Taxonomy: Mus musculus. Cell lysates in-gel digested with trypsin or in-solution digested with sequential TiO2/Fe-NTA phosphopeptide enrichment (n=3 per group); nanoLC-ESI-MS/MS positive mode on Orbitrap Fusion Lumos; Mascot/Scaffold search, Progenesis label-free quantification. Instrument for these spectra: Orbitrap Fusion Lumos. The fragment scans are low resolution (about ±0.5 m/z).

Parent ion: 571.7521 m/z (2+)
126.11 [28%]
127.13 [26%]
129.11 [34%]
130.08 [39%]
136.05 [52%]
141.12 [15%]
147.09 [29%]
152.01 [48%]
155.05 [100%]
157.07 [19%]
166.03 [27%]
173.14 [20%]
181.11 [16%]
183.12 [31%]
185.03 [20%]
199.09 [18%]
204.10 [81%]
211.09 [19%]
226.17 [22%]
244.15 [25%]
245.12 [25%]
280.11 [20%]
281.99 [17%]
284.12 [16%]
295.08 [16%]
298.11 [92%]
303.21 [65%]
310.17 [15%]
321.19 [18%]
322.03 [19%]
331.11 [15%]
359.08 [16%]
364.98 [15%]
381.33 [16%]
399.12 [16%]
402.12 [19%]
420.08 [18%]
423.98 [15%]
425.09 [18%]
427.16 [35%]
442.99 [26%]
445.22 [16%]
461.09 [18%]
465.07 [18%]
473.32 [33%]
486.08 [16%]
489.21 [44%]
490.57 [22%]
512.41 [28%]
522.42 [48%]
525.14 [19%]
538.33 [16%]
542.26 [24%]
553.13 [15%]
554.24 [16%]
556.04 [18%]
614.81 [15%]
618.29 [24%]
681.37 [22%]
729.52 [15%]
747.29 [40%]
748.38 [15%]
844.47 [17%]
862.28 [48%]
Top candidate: S[Phospho]LDEESVVGK [0.99]
Modifications: phosphorylation on S1; Molecular formula: C44H76N11O22P; Calculated monoisotopic mass: 1141.4904 Da; Precursor mass error: -0.7 ppm; Order taken from the database: S1-L2
Matched peaks: {"y1-H2O": 129.11, "y1-NH3": 130.08, "y1": 147.09, "b2-H3PO4": 183.12, "y2": 204.10, "b3-H3PO4": 298.11, "y3": 303.21, "y4": 402.12, "b4-H3PO4": 427.16, "y5": 489.21, "parent-H3PO4++": 522.42, "b4": 525.14, "y6": 618.29, "y7": 747.29, "y7 iso1": 748.38, "y8": 862.28}